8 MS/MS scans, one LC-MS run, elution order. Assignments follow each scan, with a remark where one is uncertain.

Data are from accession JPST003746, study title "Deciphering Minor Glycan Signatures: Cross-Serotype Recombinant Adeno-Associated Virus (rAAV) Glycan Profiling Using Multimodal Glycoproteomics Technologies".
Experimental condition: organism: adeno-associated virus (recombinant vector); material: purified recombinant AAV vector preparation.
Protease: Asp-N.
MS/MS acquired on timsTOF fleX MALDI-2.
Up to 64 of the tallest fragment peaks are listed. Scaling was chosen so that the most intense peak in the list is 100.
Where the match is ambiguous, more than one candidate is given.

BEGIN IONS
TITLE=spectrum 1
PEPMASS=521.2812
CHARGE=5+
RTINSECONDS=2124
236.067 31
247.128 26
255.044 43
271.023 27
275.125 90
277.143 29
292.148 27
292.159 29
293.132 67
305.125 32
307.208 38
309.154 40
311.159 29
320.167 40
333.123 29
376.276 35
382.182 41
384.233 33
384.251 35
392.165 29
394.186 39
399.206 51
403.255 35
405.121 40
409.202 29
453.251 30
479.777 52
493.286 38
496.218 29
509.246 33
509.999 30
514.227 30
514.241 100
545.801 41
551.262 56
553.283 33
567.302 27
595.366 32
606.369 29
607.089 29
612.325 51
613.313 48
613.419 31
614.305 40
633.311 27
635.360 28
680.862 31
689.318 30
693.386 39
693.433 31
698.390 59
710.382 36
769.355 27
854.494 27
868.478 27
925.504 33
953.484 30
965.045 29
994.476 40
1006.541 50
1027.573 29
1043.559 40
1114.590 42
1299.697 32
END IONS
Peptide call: DGKHMDIKLKGQVVILDEAHNIE (confidence 0.60)
Precursor neutral mass: 2601.370 Da
Peak identities: {"y5++": 292.148, "b8+++": 309.154, "b11++": 612.325, "b20++": 1114.590}

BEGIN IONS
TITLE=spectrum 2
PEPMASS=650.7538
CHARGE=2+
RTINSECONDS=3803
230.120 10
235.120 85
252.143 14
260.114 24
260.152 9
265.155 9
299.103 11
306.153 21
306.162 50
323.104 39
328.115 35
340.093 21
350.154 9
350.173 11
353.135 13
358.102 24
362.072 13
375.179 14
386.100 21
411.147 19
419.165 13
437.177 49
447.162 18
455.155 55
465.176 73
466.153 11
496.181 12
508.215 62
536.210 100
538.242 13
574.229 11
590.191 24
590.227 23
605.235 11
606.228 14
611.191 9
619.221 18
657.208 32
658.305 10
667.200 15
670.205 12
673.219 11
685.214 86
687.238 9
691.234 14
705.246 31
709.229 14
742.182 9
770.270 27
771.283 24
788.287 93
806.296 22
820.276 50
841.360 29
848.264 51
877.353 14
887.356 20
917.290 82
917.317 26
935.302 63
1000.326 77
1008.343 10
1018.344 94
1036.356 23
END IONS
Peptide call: DDPHAC[+45.9877]YSTVF (confidence 0.90)
Precursor neutral mass: 1299.493 Da
Peak identities: {"y2": 265.155, "b3": 328.115, "int HAC[+45.9877]": 358.102, "a4": 437.177, "b4-H2O": 447.162, "int PHAC[+45.9877]": 455.155, "b4": 465.176, "a5": 508.215, "b5": 536.210, "b6-H2O": 667.200, "b6": 685.214, "int PHAC[+45.9877]YS": 705.246, "a7": 820.276, "b7": 848.264, "b8-H2O": 917.290, "b8": 935.302, "b9-H2O": 1018.344, "b9": 1036.356}

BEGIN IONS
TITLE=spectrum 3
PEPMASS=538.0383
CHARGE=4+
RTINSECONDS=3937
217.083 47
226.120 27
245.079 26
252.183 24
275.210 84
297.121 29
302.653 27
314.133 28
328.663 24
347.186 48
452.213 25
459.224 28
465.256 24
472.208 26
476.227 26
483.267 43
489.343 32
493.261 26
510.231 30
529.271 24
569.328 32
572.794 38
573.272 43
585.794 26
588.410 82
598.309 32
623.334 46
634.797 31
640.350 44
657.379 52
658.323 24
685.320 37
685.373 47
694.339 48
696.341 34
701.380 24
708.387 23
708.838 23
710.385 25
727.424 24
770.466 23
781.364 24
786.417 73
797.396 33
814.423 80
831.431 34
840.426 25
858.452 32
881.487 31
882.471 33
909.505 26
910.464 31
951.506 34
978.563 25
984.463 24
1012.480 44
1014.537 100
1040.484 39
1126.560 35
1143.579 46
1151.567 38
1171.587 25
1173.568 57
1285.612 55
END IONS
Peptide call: DEINKRTNAENEFVTIKK (confidence 0.90)
PTMs: none
Elemental formula: C92H153N27O32
Precursor mass error: +3.1 ppm
Precursor neutral mass: 2148.124 Da
Stretches of unproven order: D1-E2, I3-N4, K5-R6, T7-E10, E12-F13, T15-I16
Peak identities: {"a2": 217.083, "b2": 245.079, "y2": 275.210, "y12+++": 465.256, "b4": 472.208, "y4": 489.343, "y5": 588.410, "b11-NH3++": 634.797, "b13++": 781.364, "b7-NH3": 840.426, "y8": 978.563, "a10": 1143.579, "b10": 1171.587, "b11": 1285.612}

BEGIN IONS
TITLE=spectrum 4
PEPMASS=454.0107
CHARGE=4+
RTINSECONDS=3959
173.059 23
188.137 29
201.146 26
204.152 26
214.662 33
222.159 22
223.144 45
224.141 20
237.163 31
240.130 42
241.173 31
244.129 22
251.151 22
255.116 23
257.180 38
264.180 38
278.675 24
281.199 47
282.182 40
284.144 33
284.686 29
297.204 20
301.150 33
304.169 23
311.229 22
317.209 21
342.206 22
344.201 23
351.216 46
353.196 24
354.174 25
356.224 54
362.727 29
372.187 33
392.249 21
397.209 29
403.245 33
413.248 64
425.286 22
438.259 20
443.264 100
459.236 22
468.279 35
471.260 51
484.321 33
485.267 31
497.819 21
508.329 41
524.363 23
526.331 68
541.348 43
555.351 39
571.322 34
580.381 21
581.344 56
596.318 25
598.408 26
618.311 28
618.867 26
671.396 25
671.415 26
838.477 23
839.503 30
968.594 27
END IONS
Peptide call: DGAKKAVGGLGKLGKDAVE (confidence 0.60)
Precursor neutral mass: 1812.014 Da
Peak identities: {"b2": 173.059, "y6-NH3++": 301.150, "b4-H2O": 354.174, "b4": 372.187, "b6": 571.322, "y6": 618.311}

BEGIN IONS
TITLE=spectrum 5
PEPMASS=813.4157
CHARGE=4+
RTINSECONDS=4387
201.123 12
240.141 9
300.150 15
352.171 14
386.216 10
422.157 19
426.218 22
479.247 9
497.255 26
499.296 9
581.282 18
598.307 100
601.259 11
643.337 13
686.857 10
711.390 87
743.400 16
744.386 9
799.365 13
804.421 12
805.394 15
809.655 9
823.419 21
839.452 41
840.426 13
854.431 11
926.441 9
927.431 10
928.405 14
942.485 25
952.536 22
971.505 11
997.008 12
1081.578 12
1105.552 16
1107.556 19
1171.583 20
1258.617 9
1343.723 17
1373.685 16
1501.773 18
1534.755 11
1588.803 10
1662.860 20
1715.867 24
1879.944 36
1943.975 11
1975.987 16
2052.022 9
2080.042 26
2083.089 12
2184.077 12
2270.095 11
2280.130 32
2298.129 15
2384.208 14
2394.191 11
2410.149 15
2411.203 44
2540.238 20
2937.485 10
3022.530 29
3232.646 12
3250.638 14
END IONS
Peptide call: DIAQKSKAEAESLYQSKYEELQITAGRHG (confidence 0.99)
PTMs: none
Elemental formula: C140H224N40O49
Precursor mass error: +2.2 ppm
Precursor neutral mass: 3249.634 Da
Stretches of unproven order: D1-I2, Q4-S6, A8-E9, A10-E11, Y18-E19, G26-G29
Peak identities: {"a2": 201.123, "b3": 300.150, "y3-NH3": 352.171, "b7++": 386.216, "int YEE": 422.157, "y4": 426.218, "y5": 497.255, "y6-NH3": 581.282, "y6": 598.307, "b6": 643.337, "y7": 711.390, "b15-NH3++": 823.419, "y8": 839.452, "b25+++": 942.485, "y9": 952.536, "b9": 971.505, "y17++": 997.008, "y10": 1081.578, "b11": 1171.583, "b12": 1258.617, "y12": 1373.685, "y13": 1501.773, "b14": 1534.755, "y14": 1588.803, "b15": 1662.860, "y16": 1879.944, "y17-NH3": 1975.987, "y18": 2080.042, "y20": 2280.130, "b21-H2O": 2394.191, "b22": 2540.238, "y27": 3022.530, "prec": 3250.638}

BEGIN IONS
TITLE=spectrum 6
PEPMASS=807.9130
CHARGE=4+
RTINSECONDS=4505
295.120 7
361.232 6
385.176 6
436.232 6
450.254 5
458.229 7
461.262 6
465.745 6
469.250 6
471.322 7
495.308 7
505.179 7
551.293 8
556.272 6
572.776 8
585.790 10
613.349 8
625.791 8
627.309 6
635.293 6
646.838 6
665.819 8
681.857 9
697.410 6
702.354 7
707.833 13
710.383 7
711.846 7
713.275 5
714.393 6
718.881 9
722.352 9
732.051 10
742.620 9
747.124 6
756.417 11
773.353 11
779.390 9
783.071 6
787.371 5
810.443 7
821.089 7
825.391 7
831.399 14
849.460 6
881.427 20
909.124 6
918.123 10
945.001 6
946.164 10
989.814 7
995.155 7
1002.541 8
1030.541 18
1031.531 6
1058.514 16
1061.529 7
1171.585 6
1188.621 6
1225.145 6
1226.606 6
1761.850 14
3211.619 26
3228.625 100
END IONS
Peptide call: DEINKRTNAENEFVTIKKDVDGAYMTKV (confidence 0.60)
Precursor neutral mass: 3227.623 Da
Peak identities: {"b12++": 707.833, "b15++": 881.427, "b26+++": 995.155, "b10": 1171.585, "y11": 1226.606, "b15": 1761.850, "prec": 3228.625}

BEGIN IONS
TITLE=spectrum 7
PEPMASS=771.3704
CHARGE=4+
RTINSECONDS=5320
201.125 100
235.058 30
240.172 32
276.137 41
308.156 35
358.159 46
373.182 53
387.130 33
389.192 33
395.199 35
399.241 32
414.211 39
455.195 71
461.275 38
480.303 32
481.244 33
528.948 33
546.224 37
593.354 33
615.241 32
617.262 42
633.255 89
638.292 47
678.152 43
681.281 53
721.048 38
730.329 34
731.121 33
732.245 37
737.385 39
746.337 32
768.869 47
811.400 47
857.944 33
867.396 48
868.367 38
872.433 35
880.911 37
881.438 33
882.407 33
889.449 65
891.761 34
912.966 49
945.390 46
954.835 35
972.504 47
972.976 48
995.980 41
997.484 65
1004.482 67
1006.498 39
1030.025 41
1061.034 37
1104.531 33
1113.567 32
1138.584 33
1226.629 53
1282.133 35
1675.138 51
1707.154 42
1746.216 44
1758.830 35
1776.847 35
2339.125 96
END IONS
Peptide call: DLEM[Oxidation]QIESLTEELAYLKKNHEEEM[Oxidation]K (confidence 0.90)
PTMs: oxidation on M4 and oxidation on M24
Elemental formula: C131H212N32O49S2
Precursor mass error: +0.1 ppm
Precursor neutral mass: 3081.452 Da
Stretches of unproven order: D1-E3, M4-Q5, T10-E11, E12-H20, E21-K25
Peak identities: {"a2": 201.125, "y2-H2O": 276.137, "b3": 358.159, "int LAYL": 461.275, "b5-H2O": 615.241, "b5": 633.255, "y5": 681.281, "b6": 746.337, "y14++": 889.449, "b8-NH3": 945.390, "y16-NH3++": 995.980, "y16++": 1004.482, "y17++": 1061.034, "y18++": 1104.531}

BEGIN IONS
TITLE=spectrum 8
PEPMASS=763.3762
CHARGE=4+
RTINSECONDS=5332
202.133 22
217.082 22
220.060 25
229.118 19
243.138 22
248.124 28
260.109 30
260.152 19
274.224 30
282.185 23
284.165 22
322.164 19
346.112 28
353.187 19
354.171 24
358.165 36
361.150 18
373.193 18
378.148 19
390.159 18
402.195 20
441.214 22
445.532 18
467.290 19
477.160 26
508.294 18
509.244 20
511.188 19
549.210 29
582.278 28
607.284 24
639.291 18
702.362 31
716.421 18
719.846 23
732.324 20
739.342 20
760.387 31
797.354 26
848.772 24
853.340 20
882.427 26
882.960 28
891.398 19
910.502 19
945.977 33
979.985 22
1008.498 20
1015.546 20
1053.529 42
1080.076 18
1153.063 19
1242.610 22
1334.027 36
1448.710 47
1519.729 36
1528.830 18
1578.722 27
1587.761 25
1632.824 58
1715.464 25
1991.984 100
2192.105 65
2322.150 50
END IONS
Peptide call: DLEMQIESLTEELAYLKKNHEEEMK (confidence 0.90)
PTMs: none
Elemental formula: C131H212N32O47S2
Precursor mass error: +4.4 ppm
Precursor neutral mass: 3049.476 Da
Stretches of unproven order: D1-L2, M4-E7, Y15-K25
Peak identities: {"b2": 229.118, "y4-NH3++": 260.109, "b3": 358.165, "int MQI": 373.193, "y17+++": 702.362, "y12++": 760.387, "y15++": 945.977, "y11": 1448.710, "y12": 1519.729, "y13": 1632.824, "y16": 1991.984, "y18": 2192.105}